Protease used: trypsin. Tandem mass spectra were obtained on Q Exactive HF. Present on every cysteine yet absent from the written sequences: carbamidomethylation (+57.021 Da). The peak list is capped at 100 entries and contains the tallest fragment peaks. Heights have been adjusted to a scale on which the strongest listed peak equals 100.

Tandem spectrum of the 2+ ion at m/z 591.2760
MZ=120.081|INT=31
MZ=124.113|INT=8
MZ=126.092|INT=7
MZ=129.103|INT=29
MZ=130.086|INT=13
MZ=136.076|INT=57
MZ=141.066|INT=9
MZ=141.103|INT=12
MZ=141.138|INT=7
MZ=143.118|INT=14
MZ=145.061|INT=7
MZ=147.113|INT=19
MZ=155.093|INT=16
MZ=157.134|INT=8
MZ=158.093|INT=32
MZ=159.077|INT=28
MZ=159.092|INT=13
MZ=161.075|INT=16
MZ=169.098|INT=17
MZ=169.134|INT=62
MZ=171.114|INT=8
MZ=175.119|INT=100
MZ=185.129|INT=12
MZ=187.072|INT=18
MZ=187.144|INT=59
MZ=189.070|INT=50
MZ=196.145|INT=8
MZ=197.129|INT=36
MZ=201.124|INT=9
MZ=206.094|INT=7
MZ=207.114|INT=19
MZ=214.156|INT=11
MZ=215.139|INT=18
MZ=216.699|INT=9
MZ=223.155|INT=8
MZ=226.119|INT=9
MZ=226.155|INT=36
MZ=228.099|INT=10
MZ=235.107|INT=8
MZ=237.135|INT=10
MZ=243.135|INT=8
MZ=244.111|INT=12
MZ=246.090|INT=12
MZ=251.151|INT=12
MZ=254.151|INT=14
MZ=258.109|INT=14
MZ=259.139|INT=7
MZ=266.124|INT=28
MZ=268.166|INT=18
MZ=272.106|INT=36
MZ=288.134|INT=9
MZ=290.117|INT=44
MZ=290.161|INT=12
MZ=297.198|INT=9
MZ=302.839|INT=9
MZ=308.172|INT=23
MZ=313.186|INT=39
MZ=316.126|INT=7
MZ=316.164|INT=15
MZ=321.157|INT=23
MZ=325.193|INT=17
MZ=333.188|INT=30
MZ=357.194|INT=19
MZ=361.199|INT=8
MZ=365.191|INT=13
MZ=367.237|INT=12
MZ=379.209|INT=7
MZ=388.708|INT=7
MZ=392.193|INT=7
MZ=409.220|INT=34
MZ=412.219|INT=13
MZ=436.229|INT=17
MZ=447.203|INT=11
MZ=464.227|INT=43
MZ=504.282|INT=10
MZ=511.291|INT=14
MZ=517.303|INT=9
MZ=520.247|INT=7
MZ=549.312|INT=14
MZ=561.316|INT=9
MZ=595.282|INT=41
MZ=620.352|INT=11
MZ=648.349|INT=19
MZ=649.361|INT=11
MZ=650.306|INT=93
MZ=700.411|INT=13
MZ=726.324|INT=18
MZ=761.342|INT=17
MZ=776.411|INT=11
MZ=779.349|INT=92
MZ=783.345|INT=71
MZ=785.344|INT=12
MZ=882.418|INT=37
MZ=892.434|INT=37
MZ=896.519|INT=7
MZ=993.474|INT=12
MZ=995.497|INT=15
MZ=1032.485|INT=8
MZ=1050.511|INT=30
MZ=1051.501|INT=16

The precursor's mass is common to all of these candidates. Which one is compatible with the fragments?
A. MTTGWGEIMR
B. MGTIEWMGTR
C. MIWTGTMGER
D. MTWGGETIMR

The answer is MGTIEWMGTR, option B. Matches among the b and y ions: 2 for A, 10 for B, 2 for C and 2 for D.

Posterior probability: 0.99
Marked peaks:
158.093	y1-NH3
159.092	imm W
161.075	a2
175.119	y1
189.070	b2
259.139	y2-NH3
272.106	b3-H2O
290.117	b3
316.164	y3-NH3
333.188	y3
447.203	y4-NH3
464.227	y4
650.306	y5
761.342	y6-H2O
779.349	y6
892.434	y7
993.474	y8
1032.485	y9-H2O
1050.511	y9